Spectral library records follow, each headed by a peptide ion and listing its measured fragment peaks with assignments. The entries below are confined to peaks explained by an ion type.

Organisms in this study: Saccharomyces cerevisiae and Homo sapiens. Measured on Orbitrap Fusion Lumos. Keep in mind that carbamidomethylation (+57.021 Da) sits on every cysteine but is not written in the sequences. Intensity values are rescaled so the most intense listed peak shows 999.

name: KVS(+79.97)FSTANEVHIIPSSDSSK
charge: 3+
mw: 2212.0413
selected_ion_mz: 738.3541
Mz: [228.171, 251.151, 321.177, 387.151, 535.779, 585.314, 591.801, 640.787, 648.342, 688.821, 689.311, 697.331, 704.882, 705.696, 707.320, 732.683, 753.871, 793.389, 820.404, 836.413, 909.949, 933.488, 944.458, 946.463, 993.446, 1044.433, 1045.532, 1070.548, 1143.509, 1182.597]
int: [107, 61, 143, 51, 266, 90, 222, 421, 193, 70, 99, 113, 138, 872, 999, 63, 72, 52, 625, 80, 107, 358, 242, 119, 51, 100, 212, 212, 205, 76]
ann: ["b2", "int. HI", "y3", "int. PSSD", "y10^2", "y11^2", "b11-98^2", "b11^2", "b12-98^2", "b12-17^2", "y7-18", "b12^2", "b13-98^2", "precursor-98^3", "y7", "precursor-17^3", "b13^2", "b14-18^2", "y8", "y16^2", "y17^2", "y9", "y18-98^2", "b9-98", "y18^2", "b9", "b10-98", "y10", "b10", "b11-98"]
Assignment confidence: probable, 85%
Alternative assignments: KVSFS(+79.97)TANEVHIIPSSDSSK, unlikely, 10%

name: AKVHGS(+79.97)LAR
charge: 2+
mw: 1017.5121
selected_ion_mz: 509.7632
Mz: [175.119, 200.139, 281.197, 299.208, 311.673, 360.661, 361.208, 410.196, 425.253, 460.774, 485.283, 622.341, 720.314, 721.411, 819.382]
int: [141, 157, 149, 77, 65, 150, 277, 153, 73, 999, 235, 465, 123, 234, 110]
ann: ["y1", "b2", "b3-18", "b3", "y6-98^2", "y6^2", "y7-98^2", "y7^2", "y8-98^2", "precursor-98^2", "y5-98", "y6-98", "y6", "y7-98", "y7"]
Assignment confidence: confident, 99%

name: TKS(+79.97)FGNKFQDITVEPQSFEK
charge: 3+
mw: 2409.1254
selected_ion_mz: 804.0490
Mz: [201.123, 212.139, 226.118, 230.149, 244.092, 299.170, 368.187, 510.254, 568.278, 589.259, 617.267, 624.820, 675.343, 735.364, 771.386, 789.393, 838.392, 846.394, 864.405, 933.963, 963.474, 1007.491, 1007.997, 1042.007, 1064.522, 1090.995, 1135.550, 1177.603, 1292.629, 1420.678]
int: [112, 117, 104, 350, 95, 87, 79, 130, 163, 72, 223, 171, 118, 999, 241, 72, 95, 159, 481, 74, 443, 91, 123, 304, 843, 82, 74, 158, 232, 72]
ann: ["int. TV", "b2-18", "int. PQ", "b2", "int. QD", "b3-98", "y6^2", "y4", "b10-98^2", "int. PQSFE", "b10^2", "b11-98^2", "b12-98^2", "y6", "precursor-98^3", "b14-98^2", "b14^2", "y7-18", "y7", "y16^2", "y8", "y17^2", "y17^2 13C", "y18-98^2", "y9", "y18^2", "b10-98", "y10", "y11", "y12"]
Assignment confidence: confident, 99%

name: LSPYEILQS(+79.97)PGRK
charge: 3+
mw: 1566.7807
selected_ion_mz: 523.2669
Mz: [173.128, 201.123, 229.147, 233.128, 261.123, 293.112, 390.165, 456.561, 457.287, 503.248, 505.292, 526.308, 586.824, 616.334, 624.282, 635.350, 654.367, 678.863, 679.368, 684.339, 767.450, 865.425, 880.533, 978.509, 1009.575]
int: [720, 520, 301, 475, 250, 189, 622, 402, 644, 414, 474, 288, 759, 205, 154, 999, 322, 205, 219, 328, 364, 221, 205, 152, 194]
ann: ["a2", "b2", "y4^2", "int. PY-28", "int. PY", "int. YE", "int. PYE", "y11^3", "y4", "int. PYEI", "y9-98^2", "y5-98", "y10-98^2", "int. PYEIL", "y5", "y11-98^2", "y6-98", "y12-98^2", "y12-98^2 13C", "y11^2", "y7-98", "y7", "y8-98", "y8", "y9-98"]
Assignment confidence: confident, 99%

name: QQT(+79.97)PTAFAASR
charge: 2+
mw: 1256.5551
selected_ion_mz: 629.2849
Mz: [175.119, 239.113, 240.097, 257.124, 262.150, 333.187, 340.161, 404.225, 410.719, 420.127, 421.112, 438.138, 452.237, 551.293, 580.295, 620.278, 622.329, 723.377, 820.429, 903.466]
int: [73, 49, 149, 72, 70, 96, 41, 201, 106, 117, 60, 99, 237, 349, 53, 285, 226, 173, 999, 241]
ann: ["y1", "b2-18", "b2-17", "b2", "y2", "y3", "b3-98", "y4", "y8^2", "b3-18", "b3-17", "b3", "y9-98^2", "y5", "precursor-98^2", "precursor-18^2", "y6", "y7", "y8", "y9-98"]
Assignment confidence: confident, 99%

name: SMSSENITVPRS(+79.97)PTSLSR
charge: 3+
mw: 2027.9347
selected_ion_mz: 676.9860
Mz: [191.084, 219.079, 288.101, 306.111, 418.158, 491.773, 540.763, 590.298, 591.832, 640.820, 648.372, 660.366, 697.361, 705.394, 745.378, 745.874, 754.382, 769.915, 809.899, 813.431, 818.904, 853.418, 853.911, 856.947, 862.420, 896.932, 897.429, 905.936, 982.541, 1063.489, 1080.513]
int: [730, 349, 47, 68, 54, 128, 584, 142, 216, 479, 70, 348, 159, 133, 52, 71, 323, 132, 86, 208, 109, 48, 66, 939, 303, 150, 189, 999, 54, 52, 138]
ann: ["a2", "b2", "b3-18", "b3", "int. SSEN", "y9-98^2", "y9^2", "y10^2", "y11-98^2", "y11^2", "y12-98^2", "y6", "y12^2", "y13-98^2", "y13-18^2", "y13-17^2", "y13^2", "y14-98^2", "y14-18^2", "y15-98^2", "y14^2", "y15-18^2", "y15-17^2", "y16-98^2", "y15^2", "y16-18^2", "y16-17^2", "y16^2", "y9-98", "y9-17", "y9"]
Assignment confidence: probable, 95%